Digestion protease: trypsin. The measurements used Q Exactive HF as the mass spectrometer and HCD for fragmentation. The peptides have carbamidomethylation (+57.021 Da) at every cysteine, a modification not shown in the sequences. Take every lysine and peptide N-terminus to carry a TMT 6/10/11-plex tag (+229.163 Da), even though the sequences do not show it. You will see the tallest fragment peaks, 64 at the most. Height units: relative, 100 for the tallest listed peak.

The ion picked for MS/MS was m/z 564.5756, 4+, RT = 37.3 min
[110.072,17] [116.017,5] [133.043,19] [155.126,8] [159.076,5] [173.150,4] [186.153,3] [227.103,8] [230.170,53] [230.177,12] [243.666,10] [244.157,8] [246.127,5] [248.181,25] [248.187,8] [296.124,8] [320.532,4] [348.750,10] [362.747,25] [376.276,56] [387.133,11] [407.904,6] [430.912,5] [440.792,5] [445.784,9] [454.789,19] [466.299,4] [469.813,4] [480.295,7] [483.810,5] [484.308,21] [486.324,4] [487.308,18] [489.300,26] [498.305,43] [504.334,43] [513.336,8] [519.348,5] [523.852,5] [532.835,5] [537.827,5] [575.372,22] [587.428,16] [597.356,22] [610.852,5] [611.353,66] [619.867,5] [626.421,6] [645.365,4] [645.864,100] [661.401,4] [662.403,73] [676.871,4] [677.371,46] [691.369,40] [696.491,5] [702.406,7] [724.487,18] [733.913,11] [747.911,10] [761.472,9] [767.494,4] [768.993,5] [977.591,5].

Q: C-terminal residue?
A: K, lysine.

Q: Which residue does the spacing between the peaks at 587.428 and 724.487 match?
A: The separation is 137.059, consistent with histidine (H) at residue mass 137.059.

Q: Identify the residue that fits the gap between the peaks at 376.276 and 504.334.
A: The step is 128.058; glutamine (Q) has residue mass 128.059 and matches it.

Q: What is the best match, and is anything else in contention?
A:
1. KHPSSPECLVSAQK (0.99)

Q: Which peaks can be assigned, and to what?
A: H immonium at 110.072, C(cam) immonium at 133.043, internal-SA at 159.076, internal-PE at 227.103, intact tag at 230.170, y2-NH3++ at 244.157, b2++ at 362.747, y1 at 376.276, internal-PEC at 387.133, b7+++ at 407.904, b4-H2O++ at 445.784, b4++ at 454.789, y2-H2O at 486.324, y2-NH3 at 487.308, b5-H2O++ at 489.300, b5++ at 498.305, y2 at 504.334, b6-H2O++ at 537.827, y3 at 575.372, b1 at 587.428, b7++ at 611.353, y4 at 662.403, b8++ at 691.369, a2 at 696.491, b2 at 724.487, b9++ at 747.911, y5 at 761.472, b5-H2O at 977.591